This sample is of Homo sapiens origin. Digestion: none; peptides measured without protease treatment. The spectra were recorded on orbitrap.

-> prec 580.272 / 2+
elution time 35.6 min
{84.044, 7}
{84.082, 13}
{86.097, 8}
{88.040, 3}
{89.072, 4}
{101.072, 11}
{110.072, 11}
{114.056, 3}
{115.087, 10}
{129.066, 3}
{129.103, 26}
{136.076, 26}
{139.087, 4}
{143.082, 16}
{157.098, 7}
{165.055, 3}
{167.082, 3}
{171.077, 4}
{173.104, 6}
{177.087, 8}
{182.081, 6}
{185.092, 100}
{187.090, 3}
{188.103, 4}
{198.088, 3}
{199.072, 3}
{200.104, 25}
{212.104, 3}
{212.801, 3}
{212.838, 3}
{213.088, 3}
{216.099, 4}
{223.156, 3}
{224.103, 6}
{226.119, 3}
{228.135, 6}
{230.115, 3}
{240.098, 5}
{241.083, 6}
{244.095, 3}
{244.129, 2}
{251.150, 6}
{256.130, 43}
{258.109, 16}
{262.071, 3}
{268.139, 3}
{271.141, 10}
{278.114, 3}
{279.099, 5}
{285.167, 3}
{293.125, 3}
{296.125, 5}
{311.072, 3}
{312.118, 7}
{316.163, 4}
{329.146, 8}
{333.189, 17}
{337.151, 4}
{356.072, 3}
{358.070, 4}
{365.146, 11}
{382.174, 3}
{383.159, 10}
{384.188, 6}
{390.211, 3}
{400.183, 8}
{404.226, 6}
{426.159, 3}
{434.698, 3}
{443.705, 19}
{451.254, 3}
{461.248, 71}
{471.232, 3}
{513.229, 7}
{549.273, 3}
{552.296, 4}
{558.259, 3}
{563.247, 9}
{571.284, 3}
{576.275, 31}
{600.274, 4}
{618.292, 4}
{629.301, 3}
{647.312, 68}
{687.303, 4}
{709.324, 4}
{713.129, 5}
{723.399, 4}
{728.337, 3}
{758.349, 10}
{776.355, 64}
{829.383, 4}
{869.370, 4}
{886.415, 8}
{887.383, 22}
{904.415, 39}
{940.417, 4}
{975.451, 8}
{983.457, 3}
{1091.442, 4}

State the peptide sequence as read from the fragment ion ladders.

Taking the precursor at m/z 580.272 with its charge of 2+, we get a neutral mass of 1158.529 Da.

We read the y series from the C-terminus, starting from water plus a proton (19.018):
y2 177.087: +158.069 = a mass that would fit A + S, or G + T
y3 333.189: +156.102 = R
y4 404.226: +71.037 = A
y5 461.248: +57.022 = G
y6 576.275: +115.027 = D
y7 647.312: +71.037 = A
y8 776.355: +129.043 = E
y9 904.415: +128.060 = Q
y10 975.451: +71.036 = A
Step from the last y ion to MH+: 184.09 = a mass that would fit P + S

b ions in order from the N-terminus, measured from a proton (1.007):
b1 114.056: +113.049 = A with the terminal +42.01
b2 185.092: +71.036 = A
b3 256.130: +71.038 = A
b4 384.188: +128.058 = Q
b5 513.229: +129.041 = E
b ion 983.457: +470.228 = an unresolved gap
Subtracting water and the last b ion from MH+: 158.07 = a mass that would fit A + S, or G + T

The steps fix [Acetyl]-AAAQEADGAR{158.069}, where a mass stands for residues that they leave open.

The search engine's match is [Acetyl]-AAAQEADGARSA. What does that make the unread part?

158.069 Da is SA, whose residues add up to 158.069.
Calculated mass 1158.527 Da; observed 1158.529 Da.

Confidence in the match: almost certain
Assignments: b2 (185.092), y5 (461.248), y7 (647.312), y8 (776.355), b3 (256.130), y9 (904.415), y6 (576.275), internal AQ (200.104), y9-NH3 (887.383), y9-H2O^2 (443.705), y3 (333.189), internal AA (143.082), internal QE (258.109), imm. Q (101.072), internal AA-CO (115.087), internal AAQ (271.141), y8-H2O (758.349), internal AQE (329.146), y2 (177.087), internal AAQE (400.183), y10 (975.451), b5 (513.229), imm. E-H2O (84.044), a2 (157.098), a3 (228.135), b4 (384.188), y4 (404.226), internal QE-H2O (240.098), y3-NH3 (316.163), imm. D (88.040), b1 (114.056), internal QE-CO (230.115), y7-H2O (629.301), y6-H2O (558.259), b10 (983.457), b2-H2O (167.082), internal GA (129.066), internal ADG (244.095), internal GAR (285.167)